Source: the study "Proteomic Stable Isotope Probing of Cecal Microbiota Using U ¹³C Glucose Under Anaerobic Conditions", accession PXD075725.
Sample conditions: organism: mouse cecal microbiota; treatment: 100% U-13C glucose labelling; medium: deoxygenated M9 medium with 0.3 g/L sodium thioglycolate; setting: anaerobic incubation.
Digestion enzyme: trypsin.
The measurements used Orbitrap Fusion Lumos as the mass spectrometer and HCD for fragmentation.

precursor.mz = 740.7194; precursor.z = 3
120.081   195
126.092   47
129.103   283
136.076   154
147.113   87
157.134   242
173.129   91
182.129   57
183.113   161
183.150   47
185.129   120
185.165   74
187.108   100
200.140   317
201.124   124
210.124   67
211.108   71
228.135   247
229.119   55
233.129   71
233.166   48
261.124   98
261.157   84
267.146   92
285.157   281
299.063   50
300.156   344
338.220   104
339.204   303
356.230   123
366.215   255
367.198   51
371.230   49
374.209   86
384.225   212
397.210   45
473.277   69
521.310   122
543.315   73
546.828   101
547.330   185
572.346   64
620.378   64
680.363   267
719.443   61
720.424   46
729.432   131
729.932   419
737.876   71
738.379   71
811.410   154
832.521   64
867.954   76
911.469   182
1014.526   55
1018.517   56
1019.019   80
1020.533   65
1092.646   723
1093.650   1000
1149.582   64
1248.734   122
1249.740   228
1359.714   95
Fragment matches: b3 (300.16), y1-H2O (129.10), y12²⁺ (680.36), a2 (157.13), immonium F (120.08), y16²⁺ (911.47), y14²⁺ (811.41), b2 (185.13), y12 (1359.71), y1 (147.11), y18²⁺ M+1 (1019.02), y15²⁺ (867.95), y5 (543.32), y13²⁺ M+1 (738.38), y13²⁺ (737.88), y9 (1020.53), y10 (1149.58), y18²⁺ (1018.52), internal PIGE (397.21)
Top hit: ALDVSIFDPIESDFKPIGEK
How sure: almost certain, 99%
Calculated monoisotopic mass: 2219.1362 Da
Mass error: +0.1 ppm
Share of listed intensity explained: 27%
Backbone bonds with an ion: 11 of 19
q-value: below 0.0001
Precursor neutral mass: 2219.136 Da